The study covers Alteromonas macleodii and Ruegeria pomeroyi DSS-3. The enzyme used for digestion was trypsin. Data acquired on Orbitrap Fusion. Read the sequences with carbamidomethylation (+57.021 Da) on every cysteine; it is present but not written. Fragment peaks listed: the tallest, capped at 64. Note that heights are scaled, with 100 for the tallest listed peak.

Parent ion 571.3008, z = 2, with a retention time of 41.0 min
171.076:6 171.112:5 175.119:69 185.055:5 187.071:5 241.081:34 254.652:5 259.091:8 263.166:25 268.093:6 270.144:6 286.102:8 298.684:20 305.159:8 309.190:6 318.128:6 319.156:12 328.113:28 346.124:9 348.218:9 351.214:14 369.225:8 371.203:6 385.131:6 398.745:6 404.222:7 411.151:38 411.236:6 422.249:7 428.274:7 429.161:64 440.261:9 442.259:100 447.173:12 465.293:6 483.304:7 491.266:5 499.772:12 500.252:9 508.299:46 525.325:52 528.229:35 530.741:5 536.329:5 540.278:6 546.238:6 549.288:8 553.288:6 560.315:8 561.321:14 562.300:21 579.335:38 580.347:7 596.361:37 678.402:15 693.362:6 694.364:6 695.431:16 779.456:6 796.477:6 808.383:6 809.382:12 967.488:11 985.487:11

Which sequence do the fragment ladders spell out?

The precursor sits at m/z 571.3008 with charge 2+, so the neutral mass is 1140.587 Da.

y ladder (C-terminus first), start = water + proton (19.018):
y1 175.119: +156.101 = R
y3 428.274: +253.155 = tentatively P + R, order unknown
y4 525.325: +97.051 = P
y5 596.361: +71.036 = A
y6 695.431: +99.070 = V
y7 796.477: +101.046 = T
Between the last y ion and the whole peptide (MH+): 345.12 = a stretch of undetermined residues

Take a proton (1.007) as the start and read the b series from the N-terminus:
b2 259.091: +258.084 = tentatively E + E
b3 346.124: +87.033 = S
b4 447.173: +101.049 = T
b5 546.238: +99.065 = V
b 967.488: +421.250 = a stretch of undetermined residues
Going from the last b ion to the whole peptide (MH+ minus water): 156.10 = R

Result: [258.084]STVAP[253.155]R, incomplete where a mass is shown.

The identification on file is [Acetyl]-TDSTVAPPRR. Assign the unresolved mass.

- [Acetyl]-TD: calculated 258.085, observed 258.084
- PR: calculated 253.154, observed 253.155
Total: 1140.589 Da calculated, 1140.587 Da from the precursor.

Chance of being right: 99%
Peak labels: y1 at 175.119, y3 at 428.274, y4 at 525.325, y5 at 596.361, y5^2+ at 298.684, y6 at 695.431, y6^2+ at 348.218, y7 at 796.477, y7^2+ at 398.745, y8^2+ at 442.259, y9^2+ at 499.772, b2 at 259.091, b3 at 346.124, b4 at 447.173, b5 at 546.238, b9 at 967.488, y4-NH3 at 508.299, y5-NH3 at 579.335, y6-NH3 at 678.402, y7-NH3 at 779.456, b2-H2O at 241.081, b3-H2O at 328.113, b4-H2O at 429.161, b5-H2O at 528.229, a3 at 318.128, precursor-H2O^2+ at 562.300, int VA at 171.112, int PPR at 351.214, int APPR at 422.249